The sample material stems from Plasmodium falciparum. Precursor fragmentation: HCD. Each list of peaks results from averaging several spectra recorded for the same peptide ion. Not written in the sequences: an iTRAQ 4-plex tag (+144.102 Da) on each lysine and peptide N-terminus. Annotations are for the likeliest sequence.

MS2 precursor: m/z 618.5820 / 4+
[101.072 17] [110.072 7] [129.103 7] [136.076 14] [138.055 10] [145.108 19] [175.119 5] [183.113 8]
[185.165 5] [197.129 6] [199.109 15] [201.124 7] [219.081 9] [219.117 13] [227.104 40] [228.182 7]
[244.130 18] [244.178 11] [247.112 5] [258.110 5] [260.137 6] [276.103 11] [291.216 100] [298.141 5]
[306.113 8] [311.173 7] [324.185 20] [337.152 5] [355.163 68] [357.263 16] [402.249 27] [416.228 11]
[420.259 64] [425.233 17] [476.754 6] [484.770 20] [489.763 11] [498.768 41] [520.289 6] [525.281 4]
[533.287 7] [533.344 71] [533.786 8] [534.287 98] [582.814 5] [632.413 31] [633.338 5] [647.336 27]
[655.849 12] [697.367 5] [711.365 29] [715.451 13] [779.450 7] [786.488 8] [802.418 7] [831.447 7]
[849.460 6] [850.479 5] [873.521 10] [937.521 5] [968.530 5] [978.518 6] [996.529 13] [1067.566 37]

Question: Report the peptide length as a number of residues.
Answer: The peptide is 18 residues long.

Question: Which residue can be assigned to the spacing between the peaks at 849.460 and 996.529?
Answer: Between the peaks lies a gap of 147.069, matching phenylalanine (F), for which the residue mass is 147.068.

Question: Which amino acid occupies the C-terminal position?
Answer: Lysine, written K.

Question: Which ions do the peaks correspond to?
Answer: 101.072 is imm. Q, 145.108 is whole tag, 183.113 is internal-IS-H2O, 199.109 is internal-PE-CO, 201.124 is internal-IS, 219.081 is internal-AM[Oxidation], 219.117 is internal-FA, 227.104 is internal-PE, 247.112 is internal-M[Oxidation]V, 258.110 is internal-EQ, 260.137 is b1, 291.216 is y1, 298.141 is internal-APE, 306.113 is internal-SAM[Oxidation], 324.185 is b3++, 337.152 is internal-PEQ-H2O, 355.163 is internal-PEQ, 402.249 is y2-H2O, 416.228 is b5-H2O++, 420.259 is y2, 425.233 is b5++, 489.763 is b6-H2O++, 498.768 is b6++, 525.281 is b7-H2O++, 533.344 is y3, 534.287 is b7++, 582.814 is b8++, 632.413 is y4, 711.365 is b10++, 715.451 is y5-CH4SO, 779.450 is y5, 786.488 is y6-CH4SO, 802.418 is b12-H2O++, 831.447 is b5-H2O, 849.460 is b5, 850.479 is y6, 873.521 is y7-CH4SO, 937.521 is y7, 968.530 is a6, 978.518 is b6-H2O, 996.529 is b6, 1067.566 is b7

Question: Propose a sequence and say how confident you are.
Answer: DKDTTFAPEQISAM[Oxidation]VLEK
Estimated confidence: secure

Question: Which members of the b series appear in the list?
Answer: b1, b3, b5, b6, b7, b8 and b10.

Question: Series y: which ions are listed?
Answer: y1, y2, y3, y4, y5, y6 and y7.